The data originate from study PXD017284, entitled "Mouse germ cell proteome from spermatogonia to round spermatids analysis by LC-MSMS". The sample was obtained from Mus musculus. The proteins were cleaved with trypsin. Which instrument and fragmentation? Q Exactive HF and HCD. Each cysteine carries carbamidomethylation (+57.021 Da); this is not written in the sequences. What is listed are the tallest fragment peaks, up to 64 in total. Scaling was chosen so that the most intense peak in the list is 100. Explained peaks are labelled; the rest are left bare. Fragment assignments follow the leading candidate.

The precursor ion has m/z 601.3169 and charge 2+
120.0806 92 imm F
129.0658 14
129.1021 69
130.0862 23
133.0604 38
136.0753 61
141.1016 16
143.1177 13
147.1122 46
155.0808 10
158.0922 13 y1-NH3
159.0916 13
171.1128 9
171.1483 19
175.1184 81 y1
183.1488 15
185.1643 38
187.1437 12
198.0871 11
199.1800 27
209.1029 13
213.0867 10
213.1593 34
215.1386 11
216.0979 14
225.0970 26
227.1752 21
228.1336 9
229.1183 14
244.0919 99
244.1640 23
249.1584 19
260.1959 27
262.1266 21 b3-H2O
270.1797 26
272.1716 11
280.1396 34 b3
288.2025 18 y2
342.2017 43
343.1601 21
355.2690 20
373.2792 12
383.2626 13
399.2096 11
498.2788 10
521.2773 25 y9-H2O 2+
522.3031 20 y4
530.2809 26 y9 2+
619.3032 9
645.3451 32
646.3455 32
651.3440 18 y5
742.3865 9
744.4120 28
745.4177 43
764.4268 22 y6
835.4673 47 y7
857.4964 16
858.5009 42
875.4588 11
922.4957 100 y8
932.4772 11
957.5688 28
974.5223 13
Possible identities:
#1 AAHSALESFLR, confident, 99%
Elemental formula: C53H84N16O16; Precursor error: -4.9 ppm; Bond coverage: 8 of 10; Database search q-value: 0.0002; Species: Mus musculus; Observed mass: 1200.619 Da; Order taken from the database: S8-F9